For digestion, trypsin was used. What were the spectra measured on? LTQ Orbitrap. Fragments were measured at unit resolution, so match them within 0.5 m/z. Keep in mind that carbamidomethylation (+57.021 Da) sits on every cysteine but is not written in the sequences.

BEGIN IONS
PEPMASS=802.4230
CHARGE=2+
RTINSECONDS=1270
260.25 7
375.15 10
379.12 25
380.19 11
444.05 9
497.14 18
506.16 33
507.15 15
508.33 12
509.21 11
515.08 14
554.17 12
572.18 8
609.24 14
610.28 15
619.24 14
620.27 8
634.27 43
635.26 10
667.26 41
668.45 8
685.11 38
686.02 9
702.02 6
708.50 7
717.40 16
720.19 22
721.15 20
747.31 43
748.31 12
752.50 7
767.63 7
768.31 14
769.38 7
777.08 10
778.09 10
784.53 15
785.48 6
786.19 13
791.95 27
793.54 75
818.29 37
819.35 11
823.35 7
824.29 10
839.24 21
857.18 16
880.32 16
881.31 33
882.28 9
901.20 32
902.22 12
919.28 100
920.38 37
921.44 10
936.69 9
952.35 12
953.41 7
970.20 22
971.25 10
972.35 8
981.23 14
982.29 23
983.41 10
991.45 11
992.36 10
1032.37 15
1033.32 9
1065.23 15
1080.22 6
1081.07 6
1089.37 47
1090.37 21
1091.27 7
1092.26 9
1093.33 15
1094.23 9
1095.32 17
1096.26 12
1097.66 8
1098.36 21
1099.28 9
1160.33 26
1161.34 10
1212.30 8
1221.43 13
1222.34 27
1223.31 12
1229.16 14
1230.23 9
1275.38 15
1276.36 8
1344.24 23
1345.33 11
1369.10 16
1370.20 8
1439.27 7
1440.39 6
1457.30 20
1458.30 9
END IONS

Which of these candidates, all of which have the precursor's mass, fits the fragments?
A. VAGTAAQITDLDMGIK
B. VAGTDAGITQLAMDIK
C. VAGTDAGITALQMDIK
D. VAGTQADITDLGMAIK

Option C. For the b and y ions, the match counts are 6 for A, 20 for B, 24 for C and 9 for D.

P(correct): 0.99
Ion assignments: 919.28 -> y8 | 793.54 -> parent-18^2 | 1089.37 -> y10 | 747.31 -> y6 | 634.27 -> y5 | 667.26 -> b8-18 | 685.11 -> b8 | 818.29 -> y7 | 920.38 -> y8 13C | 506.16 -> y4 | 1160.33 -> y11 | 970.20 -> b11 | 1090.37 -> y10 13C | 839.24 -> b10-18 | 1098.36 -> b12 | 497.14 -> b6-18 | 717.40 -> y14^2 | 857.18 -> b10 | 1275.38 -> y12 | 507.15 -> y4 13C | 1032.37 -> y9 | 515.08 -> b6 | 786.19 -> b9 | 748.31 -> y6 13C | 952.35 -> b11-18 | 554.17 -> b7-18 | 819.35 -> y7 13C | 375.15 -> y3 | 971.25 -> b11 13C | 1161.34 -> y11 13C | 635.26 -> y5 13C | 686.02 -> b8 13C | 444.05 -> b5 | 1099.28 -> b12 13C | 1033.32 -> y9 13C | 668.45 -> b8-18 13C | 1276.36 -> y12 13C | 1212.30 -> b13-17 | 572.18 -> b7 | 953.41 -> b11-18 13C | 1080.22 -> b12-18